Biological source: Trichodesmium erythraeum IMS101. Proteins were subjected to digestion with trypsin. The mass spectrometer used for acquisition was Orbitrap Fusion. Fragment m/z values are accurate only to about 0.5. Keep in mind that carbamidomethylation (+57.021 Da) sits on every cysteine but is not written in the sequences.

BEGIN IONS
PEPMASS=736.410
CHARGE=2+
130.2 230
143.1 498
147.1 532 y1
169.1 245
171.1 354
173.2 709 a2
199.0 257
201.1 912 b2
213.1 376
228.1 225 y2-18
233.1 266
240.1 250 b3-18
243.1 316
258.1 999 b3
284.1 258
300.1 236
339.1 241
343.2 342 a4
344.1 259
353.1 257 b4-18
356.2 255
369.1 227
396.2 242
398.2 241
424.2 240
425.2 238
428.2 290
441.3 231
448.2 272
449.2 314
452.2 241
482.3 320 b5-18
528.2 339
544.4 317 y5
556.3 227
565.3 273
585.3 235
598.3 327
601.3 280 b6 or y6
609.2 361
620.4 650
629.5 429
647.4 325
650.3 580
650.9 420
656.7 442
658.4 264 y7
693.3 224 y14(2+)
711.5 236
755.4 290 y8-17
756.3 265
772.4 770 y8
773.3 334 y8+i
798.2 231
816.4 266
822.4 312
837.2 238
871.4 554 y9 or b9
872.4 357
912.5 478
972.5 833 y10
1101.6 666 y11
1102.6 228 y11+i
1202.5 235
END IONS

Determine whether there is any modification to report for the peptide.
No, none.

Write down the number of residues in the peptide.
15 amino acid residues.

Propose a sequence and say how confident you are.
SLGLETVNGGANLVK
Reliability: 0.99

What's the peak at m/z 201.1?
m/z 201.1 = b2; the first 2 residues (SL), charge 1+.

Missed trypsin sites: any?
None were missed.